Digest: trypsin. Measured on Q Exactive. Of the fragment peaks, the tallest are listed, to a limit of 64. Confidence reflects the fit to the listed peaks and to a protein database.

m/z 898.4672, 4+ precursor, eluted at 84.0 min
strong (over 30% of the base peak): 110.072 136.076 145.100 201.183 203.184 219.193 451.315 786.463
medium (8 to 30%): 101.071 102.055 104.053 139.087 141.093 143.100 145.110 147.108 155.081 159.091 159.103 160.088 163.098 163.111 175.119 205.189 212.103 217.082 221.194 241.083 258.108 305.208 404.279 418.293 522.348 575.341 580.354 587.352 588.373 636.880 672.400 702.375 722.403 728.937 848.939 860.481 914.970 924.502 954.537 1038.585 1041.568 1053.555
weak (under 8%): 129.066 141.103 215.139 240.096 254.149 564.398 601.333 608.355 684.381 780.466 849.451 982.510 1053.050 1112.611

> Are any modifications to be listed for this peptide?
Yes. The peptide carries the following: an iTRAQ 8-plex tag on the N-terminus, an iTRAQ 8-plex tag on K1, carbamidomethylation on C3 and an iTRAQ 8-plex tag on K24.

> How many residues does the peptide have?
24 residues.

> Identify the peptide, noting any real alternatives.
- [iTRAQ8plex]-K[iTRAQ8plex]LC[Carbamidomethyl]YVALDFEQEMATAASSSSLEK[iTRAQ8plex] (prob. 0.90)

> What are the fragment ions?
101.07 imm Q; 102.06 imm E; 104.05 imm M; 136.08 imm Y; 305.21 intact tag; 451.32 y1; 580.35 y2; 587.35 b4(2+); 636.88 b5(2+); 672.40 b6(2+); 728.94 b7(2+); 780.47 y4; 786.46 b8(2+); 924.50 b10(2+); 954.54 y6; 1041.57 y7; 1053.05 b12(2+); 1112.61 y8

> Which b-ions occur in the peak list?
b4, b5, b6, b7, b8, b10 and b12.